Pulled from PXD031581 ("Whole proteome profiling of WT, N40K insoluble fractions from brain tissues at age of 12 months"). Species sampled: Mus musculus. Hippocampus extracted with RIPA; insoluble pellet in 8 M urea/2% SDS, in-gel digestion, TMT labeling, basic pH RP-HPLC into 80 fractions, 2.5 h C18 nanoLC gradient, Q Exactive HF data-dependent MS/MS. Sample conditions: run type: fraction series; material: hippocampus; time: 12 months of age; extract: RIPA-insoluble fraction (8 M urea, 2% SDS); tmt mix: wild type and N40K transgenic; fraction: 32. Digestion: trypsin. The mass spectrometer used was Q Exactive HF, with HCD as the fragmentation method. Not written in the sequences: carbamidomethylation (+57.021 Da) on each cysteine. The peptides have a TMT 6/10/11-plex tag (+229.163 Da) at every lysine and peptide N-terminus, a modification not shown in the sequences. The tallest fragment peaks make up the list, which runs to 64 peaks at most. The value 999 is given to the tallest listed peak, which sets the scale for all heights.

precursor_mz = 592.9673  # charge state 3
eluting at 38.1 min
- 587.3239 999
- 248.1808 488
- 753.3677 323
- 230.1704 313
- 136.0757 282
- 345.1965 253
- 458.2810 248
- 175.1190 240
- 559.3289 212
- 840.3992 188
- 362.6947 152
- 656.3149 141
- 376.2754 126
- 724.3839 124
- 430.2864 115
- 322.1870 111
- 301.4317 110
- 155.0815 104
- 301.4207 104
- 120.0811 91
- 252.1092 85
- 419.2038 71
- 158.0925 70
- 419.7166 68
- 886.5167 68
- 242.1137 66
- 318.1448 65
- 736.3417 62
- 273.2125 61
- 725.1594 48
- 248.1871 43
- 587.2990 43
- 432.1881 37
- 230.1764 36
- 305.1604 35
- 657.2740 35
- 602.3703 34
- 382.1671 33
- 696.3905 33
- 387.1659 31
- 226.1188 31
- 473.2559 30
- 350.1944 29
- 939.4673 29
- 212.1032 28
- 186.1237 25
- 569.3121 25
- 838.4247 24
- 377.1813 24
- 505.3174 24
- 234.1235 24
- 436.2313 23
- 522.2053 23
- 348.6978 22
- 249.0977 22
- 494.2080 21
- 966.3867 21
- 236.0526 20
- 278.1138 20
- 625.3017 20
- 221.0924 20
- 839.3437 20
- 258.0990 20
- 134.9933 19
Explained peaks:
120.0811: immonium F
136.0757: immonium Y
155.0815: internal PG
158.0925: y1-NH3
175.1190: y1
221.0924: internal GY
230.1704: tag ion
242.1137: internal SPG
252.1092: internal HN
278.1138: internal YN
305.1604: y2-NH3
318.1448: internal PGY
322.1870: y2
345.1965: b1
362.6947: b4(2+)
419.2038: y3-NH3
419.7166: b5(2+)
430.2864: a2
432.1881: internal PGYN
436.2313: y3
458.2810: b2
559.3289: a3
569.3121: b3-H2O
587.3239: b3
656.3149: y5
696.3905: a4
724.3839: b4
736.3417: y6-NH3
753.3677: y6
838.4247: b5
840.3992: y7
939.4673: y8
What it could be:
* DLEHNVSPGYNFR 99%
Modifications: only the fixed ones
Formula: C76[13C]4H118N21[15N]O24
Calculated mass: 1775.8794 Da
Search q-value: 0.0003
Source protein: P2X purinoceptor 4 (P2rx4, Q9JJX6)
Protein positions: 283-295
Species: Mus musculus
Observed mass: 1775.880 Da